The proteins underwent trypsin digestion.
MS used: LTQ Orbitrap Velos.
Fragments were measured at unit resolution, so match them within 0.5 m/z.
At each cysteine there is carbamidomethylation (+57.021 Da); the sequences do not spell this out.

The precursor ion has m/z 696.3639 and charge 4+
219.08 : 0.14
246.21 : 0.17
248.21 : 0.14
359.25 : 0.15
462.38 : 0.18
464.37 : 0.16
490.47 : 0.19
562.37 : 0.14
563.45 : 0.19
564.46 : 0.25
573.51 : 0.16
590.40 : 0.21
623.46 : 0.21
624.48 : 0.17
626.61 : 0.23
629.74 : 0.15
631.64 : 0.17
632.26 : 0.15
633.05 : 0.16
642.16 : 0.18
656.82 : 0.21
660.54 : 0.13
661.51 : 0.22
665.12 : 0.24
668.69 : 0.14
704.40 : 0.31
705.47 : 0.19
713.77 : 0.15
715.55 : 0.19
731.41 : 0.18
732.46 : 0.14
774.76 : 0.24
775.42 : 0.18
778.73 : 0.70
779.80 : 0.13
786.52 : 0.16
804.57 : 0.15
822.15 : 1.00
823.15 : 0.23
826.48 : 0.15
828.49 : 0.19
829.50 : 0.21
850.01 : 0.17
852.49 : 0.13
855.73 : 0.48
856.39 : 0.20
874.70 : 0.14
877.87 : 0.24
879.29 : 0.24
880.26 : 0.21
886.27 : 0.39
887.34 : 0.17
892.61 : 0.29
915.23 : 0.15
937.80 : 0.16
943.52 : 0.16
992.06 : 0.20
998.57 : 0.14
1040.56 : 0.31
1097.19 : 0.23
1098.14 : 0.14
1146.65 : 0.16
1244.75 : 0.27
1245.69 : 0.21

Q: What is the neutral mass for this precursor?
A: From (m/z − 1.00728) × 4 we get 2781.426 Da.

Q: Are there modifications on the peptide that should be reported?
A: No.

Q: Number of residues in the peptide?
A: The peptide has 25 residues.

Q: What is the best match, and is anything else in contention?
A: FADQKNPPNQSSSERPPSLLVIETK (near certain)

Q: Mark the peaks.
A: 248.21 -> y2 | 778.73 -> y14^2 | 822.15 -> y15^2 | 886.27 -> y16^2 | 1097.19 -> y20^2 | 774.76 -> y21^3 | 855.73 -> y23^3 | 219.08 -> b2 | 462.38 -> b4 | 590.40 -> b5 | 704.40 -> b6 | 892.61 -> b16^2 | 359.25 -> y3-H2O | 490.47 -> y4 or y13^3 | 705.47 -> b6+i

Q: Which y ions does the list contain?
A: y2, y14, y15, y16, y20, y21 and y23.

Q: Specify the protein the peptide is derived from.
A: U2 snRNP-associated SURP motif-containing protein (JEQ12_001737, A0A836AFS5), residues 294 to 318 (not unique: other genes encoding it, 1).

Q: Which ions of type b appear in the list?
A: b2, b4, b5, b6 and b16.